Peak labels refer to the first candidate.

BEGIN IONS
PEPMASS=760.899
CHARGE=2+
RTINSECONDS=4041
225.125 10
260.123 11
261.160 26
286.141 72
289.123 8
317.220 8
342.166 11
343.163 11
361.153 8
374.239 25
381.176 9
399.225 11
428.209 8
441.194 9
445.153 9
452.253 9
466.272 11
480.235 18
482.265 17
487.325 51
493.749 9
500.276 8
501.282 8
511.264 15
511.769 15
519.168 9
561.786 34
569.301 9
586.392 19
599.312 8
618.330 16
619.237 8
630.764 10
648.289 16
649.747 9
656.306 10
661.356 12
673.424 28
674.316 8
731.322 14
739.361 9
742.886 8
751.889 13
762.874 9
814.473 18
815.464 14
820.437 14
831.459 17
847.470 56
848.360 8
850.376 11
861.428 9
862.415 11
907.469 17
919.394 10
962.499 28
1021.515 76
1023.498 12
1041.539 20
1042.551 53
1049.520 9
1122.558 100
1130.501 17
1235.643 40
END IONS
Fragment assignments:
y2: 261.160
b3: 286.141
internal C[Propionamide]SV: 361.153
y3: 374.239
b4: 399.225
b5-H2O: 482.265
y4: 487.325
b5: 500.276
y8++: 511.264
y8++ isotope: 511.769
y9++: 561.786
y5: 586.392
y10++: 618.330
b6-H2O: 656.306
y6: 673.424
b6: 674.316
precursor-H2O++: 751.889
y7: 847.470
b7: 848.360
y8: 1021.515
y9: 1122.558
y10: 1235.643
Peptide matches:
  DGLLTC[Propionamide]C[Propionamide]SVLINK: 0.99
Modified residues: propionamide on C6 and propionamide on C7; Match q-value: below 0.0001; Source protein: N(G),N(G)-dimethylarginine dimethylaminohydrolase 1 (DDAH1, O94760); Organism: Homo sapiens; Observed mass: 1519.783 Da; Order not shown by the fragments: D1-L3, N12-K13

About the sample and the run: The sample is from Homo sapiens. Sample conditions: material: cerebral cortex; clinical group: chronic traumatic encephalopathy; extract: sarkosyl-insoluble fraction. Proteins were proteolysed with trypsin. For these measurements the instrument was timsTOF Pro.